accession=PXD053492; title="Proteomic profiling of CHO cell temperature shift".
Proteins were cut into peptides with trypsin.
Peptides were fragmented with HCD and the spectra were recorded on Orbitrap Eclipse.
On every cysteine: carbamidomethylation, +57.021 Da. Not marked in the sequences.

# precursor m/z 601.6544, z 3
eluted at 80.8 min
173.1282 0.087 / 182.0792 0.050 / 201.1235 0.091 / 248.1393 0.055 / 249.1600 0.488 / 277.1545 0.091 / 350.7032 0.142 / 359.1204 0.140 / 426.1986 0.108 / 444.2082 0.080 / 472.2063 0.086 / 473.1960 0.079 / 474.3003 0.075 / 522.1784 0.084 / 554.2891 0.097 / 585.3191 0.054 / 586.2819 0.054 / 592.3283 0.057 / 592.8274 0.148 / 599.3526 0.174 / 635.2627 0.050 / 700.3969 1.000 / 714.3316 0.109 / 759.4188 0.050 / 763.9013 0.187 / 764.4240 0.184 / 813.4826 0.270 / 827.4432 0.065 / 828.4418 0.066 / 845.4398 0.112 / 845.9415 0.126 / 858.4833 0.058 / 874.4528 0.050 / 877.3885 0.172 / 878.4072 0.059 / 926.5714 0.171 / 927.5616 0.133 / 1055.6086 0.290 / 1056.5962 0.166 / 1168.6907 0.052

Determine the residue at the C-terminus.
That is lysine (K).

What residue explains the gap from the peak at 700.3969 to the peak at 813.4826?
Peak-to-peak difference 113.0857; matches leucine or isoleucine (L/I), residue mass 113.0841.

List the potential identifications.
* IYGADDIELLPEAQKK | secure, 99%

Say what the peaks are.
| m/z | ion |
|---|---|
| 249.1600 | a_2 |
| 277.1545 | b_2 |
| 350.7032 | y_6^2 |
| 359.1204 | internal GADD |
| 426.1986 | internal PEAQ |
| 474.3003 | y_4 |
| 554.2891 | internal PEAQK |
| 635.2627 | b_6 |
| 700.3969 | y_6 |
| 763.9013 | y_14^2 |
| 813.4826 | y_7 |
| 845.4398 | y_15^2 |
| 845.9415 | y_15^2 isotope |
| 877.3885 | b_8 |
| 926.5714 | y_8 |
| 1055.6086 | y_9 |
| 1168.6907 | y_10 |